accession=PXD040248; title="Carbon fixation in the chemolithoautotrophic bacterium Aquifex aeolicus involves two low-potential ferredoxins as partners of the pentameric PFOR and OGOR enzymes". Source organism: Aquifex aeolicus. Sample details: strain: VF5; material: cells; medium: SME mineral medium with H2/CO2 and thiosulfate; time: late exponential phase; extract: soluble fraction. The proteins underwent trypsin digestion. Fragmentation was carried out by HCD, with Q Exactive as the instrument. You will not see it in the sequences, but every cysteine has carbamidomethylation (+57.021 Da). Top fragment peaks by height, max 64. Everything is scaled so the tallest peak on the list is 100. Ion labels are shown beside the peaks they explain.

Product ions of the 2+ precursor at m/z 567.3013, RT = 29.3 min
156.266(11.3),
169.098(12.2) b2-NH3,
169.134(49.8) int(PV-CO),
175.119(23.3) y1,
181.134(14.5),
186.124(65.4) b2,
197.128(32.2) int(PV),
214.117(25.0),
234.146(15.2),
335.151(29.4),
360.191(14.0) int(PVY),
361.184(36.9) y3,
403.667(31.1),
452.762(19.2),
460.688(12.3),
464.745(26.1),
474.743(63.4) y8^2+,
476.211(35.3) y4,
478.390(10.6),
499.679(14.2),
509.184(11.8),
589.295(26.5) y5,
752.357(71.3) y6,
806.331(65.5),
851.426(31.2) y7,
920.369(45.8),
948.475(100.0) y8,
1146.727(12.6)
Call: GKPVYLN(deam)GER
Estimated confidence: 0.99
Modified residues: deamidation on N7; Calculated monoisotopic mass: 1132.5877 Da; Mass error: +0.3 ppm; From protein: Argininosuccinate synthase (argG, O67213); Position in protein: 225-234; Taxon: Aquifex aeolicus